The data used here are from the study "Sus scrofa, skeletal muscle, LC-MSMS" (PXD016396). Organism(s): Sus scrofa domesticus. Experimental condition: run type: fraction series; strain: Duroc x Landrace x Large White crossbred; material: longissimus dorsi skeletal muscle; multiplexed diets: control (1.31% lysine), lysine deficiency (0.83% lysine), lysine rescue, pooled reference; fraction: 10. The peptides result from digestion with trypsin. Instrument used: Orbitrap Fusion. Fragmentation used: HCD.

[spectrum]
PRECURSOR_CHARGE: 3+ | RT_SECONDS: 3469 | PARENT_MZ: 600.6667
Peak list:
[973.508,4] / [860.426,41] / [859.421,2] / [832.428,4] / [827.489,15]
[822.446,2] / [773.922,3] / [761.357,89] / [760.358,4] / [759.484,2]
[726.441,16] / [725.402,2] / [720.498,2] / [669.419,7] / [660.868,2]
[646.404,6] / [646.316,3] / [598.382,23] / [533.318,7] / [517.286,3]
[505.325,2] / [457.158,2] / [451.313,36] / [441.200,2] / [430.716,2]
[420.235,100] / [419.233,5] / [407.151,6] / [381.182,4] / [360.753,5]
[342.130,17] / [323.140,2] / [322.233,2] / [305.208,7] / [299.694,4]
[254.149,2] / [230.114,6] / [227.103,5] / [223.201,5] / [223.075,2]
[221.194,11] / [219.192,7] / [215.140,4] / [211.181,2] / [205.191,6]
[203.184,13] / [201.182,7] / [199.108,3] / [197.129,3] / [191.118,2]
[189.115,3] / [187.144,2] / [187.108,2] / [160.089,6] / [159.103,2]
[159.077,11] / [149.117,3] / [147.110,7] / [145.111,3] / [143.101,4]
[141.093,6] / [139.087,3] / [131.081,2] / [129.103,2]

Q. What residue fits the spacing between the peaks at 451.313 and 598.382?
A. Measured gap 147.069 versus residue mass 147.068: a match to phenylalanine (F).

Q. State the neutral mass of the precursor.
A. From (m/z − 1.00728) × 3 we get 1798.978 Da.

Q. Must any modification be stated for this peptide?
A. Yes, it is modified: an iTRAQ 8-plex tag on the N-terminus and an iTRAQ 8-plex tag on K11.

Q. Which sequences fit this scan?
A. [iTRAQ8plex]-DPEDVITGAFK[iTRAQ8plex]
Confidence in the match: 99%

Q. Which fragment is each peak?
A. 420.235 [b1], 761.357 [b4], 860.426 [b5], 451.313 [y1], 598.382 [y2], 342.130 [internal PED], 726.441 [y4], 827.489 [y5], 159.077 [internal TG], 305.208 [whole tag], 669.419 [y3], 230.114 [internal TGA], 227.103 [internal PE], 299.694 [y2^2], 973.508 [b6], 832.428 [a5], 199.108 [internal PE-CO], 517.286 [b2], 131.081 [internal TG-CO]